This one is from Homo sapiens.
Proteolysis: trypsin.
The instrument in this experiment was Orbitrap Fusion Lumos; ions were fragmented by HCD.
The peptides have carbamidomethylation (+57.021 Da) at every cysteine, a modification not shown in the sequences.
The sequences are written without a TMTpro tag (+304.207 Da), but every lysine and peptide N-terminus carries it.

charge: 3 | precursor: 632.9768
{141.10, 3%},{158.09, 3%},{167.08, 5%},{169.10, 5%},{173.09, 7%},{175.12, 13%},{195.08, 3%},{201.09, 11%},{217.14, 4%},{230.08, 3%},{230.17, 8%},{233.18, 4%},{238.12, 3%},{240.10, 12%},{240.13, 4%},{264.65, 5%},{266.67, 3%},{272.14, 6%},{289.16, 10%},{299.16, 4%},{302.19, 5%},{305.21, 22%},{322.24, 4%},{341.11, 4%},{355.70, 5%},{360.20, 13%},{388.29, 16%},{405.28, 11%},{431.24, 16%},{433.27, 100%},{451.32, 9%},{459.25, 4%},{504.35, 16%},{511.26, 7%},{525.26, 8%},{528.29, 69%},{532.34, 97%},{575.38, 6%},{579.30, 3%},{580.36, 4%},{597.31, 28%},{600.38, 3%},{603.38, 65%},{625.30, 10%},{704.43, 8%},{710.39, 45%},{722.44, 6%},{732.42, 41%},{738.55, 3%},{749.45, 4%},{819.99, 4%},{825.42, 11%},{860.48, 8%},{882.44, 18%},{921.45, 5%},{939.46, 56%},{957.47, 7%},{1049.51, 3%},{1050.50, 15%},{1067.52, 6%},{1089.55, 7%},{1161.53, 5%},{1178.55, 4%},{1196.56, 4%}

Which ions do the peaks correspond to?
175.12 [y1], 289.16 [y2], 360.20 [y3], 431.24 [y4], 528.29 [y5], 264.65 [y5++], 433.27 [b1], 532.34 [b2], 603.38 [b3], 732.42 [b4], 860.48 [b5], 1089.55 [b8], 158.09 [y1-NH3], 272.14 [y2-NH3], 511.26 [y5-NH3], 597.31 [y6-H3PO4], 299.16 [y6-H3PO4++], 710.39 [y7-H3PO4], 355.70 [y7-H3PO4++], 825.42 [y8-H3PO4], 882.44 [y9-H3PO4], 939.46 [y10-H3PO4], 1067.52 [y11-H3PO4], 1196.56 [y12-H3PO4], 405.28 [a1], 504.35 [a2], 575.38 [a3], 704.43 [a4], 141.10 [int. PA-CO], 169.10 [int. PA], 173.09 [int. AE-CO], 201.09 [int. AE], 230.08 [int. GGD], 240.13 [int. PAA], 305.21 [tag ion]

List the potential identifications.
QVAEQGGDLS[Phospho]PAANR - 99%

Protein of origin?
Serine/threonine-protein kinase 10 (STK10, O94804), residues 429 to 443.